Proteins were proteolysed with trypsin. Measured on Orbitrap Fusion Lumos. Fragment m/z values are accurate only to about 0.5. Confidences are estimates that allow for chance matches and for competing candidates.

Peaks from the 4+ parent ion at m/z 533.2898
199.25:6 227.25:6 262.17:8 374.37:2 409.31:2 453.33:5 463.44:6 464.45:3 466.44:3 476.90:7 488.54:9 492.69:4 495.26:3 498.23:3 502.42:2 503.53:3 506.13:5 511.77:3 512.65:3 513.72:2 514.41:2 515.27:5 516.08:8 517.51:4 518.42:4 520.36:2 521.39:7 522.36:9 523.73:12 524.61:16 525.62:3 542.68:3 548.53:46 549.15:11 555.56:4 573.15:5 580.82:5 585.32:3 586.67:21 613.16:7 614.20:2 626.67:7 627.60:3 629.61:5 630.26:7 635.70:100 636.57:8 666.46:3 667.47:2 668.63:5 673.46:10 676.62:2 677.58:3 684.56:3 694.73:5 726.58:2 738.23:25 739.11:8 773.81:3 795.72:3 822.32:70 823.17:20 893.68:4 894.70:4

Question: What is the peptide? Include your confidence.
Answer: LLFNPASYDVSKPPVHAFK
Chance of being right: 99%

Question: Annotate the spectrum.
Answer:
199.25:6[a2] 227.25:6[b2] 262.17:8[?] 374.37:2[b3] 409.31:2[?] 453.33:5[?] 463.44:6[?] 464.45:3[?] 466.44:3[?] 476.90:7[?] 488.54:9[?] 492.69:4[?] 495.26:3[?] 498.23:3[?] 502.42:2[?] 503.53:3[?] 506.13:5[?] 511.77:3[?] 512.65:3[?] 513.72:2[?] 514.41:2[?] 515.27:5[?] 516.08:8[?] 517.51:4[?] 518.42:4[?] 520.36:2[?] 521.39:7[?] 522.36:9[?] 523.73:12[?] 524.61:16[?] 525.62:3[?] 542.68:3[?] 548.53:46[y15+++] 549.15:11[?] 555.56:4[?] 573.15:5[?] 580.82:5[?] 585.32:3[b5] 586.67:21[y16+++] 613.16:7[?] 614.20:2[?] 626.67:7[?] 627.60:3[?] 629.61:5[?] 630.26:7[?] 635.70:100[y17+++] 636.57:8[?] 666.46:3[?] 667.47:2[?] 668.63:5[?] 673.46:10[y18+++] 676.62:2[?] 677.58:3[?] 684.56:3[?] 694.73:5[?] 726.58:2[?] 738.23:25[y13++] 739.11:8[?] 773.81:3[?] 795.72:3[?] 822.32:70[y15++] 823.17:20[?] 893.68:4[?] 894.70:4[?]

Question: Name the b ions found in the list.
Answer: b2, b3 and b5.

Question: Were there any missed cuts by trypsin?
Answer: Count: 0.

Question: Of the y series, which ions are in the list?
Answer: y13, y15, y16, y17 and y18.